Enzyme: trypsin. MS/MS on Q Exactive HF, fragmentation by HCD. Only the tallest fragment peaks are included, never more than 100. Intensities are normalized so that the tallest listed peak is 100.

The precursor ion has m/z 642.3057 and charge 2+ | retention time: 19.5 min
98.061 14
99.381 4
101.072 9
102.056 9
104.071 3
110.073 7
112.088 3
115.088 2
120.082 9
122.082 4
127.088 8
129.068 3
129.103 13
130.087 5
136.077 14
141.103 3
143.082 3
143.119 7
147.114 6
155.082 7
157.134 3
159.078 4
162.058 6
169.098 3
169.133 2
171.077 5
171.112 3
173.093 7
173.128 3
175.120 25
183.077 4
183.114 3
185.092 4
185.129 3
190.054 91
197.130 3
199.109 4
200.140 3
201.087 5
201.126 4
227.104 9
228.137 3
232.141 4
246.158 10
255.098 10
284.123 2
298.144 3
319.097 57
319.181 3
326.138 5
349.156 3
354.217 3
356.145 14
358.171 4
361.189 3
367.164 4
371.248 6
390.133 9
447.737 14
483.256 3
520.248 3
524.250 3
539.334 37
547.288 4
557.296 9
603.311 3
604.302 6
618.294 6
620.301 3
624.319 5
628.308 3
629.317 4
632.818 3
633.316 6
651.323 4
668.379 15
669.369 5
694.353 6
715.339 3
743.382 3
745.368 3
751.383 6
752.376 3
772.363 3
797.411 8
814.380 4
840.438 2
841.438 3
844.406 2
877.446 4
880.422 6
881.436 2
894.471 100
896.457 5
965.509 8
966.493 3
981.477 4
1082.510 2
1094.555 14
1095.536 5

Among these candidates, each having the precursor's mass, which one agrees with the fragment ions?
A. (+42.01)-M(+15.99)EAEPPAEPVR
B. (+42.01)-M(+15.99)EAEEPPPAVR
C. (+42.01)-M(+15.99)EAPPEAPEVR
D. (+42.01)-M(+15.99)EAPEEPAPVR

D

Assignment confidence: near certain
Assigned peaks: 102.056 immonium E; 112.088 immonium R-NH3; 141.103 AP-CO internal; 162.058 a1+; 169.098 AP internal; 169.133 PV-CO internal; 173.093 EA-CO internal; 175.120 y1+; 183.077 EA-H2O internal; 190.054 b1+; 197.130 PV internal; 199.109 PE-CO internal; 201.087 EA internal; 227.104 PE internal; 255.098 b2-CH4SO+; 319.097 b2+; 326.138 b3-CH4SO+; 354.217 y3-NH3+; 356.145 PEE internal; 390.133 b3+; 447.737 y8++; 483.256 y9++; 539.334 y5+; 668.379 y6+; 797.411 y7+; 877.446 y8-NH3+; 894.471 y8+; 965.509 y9+; 1094.555 y10+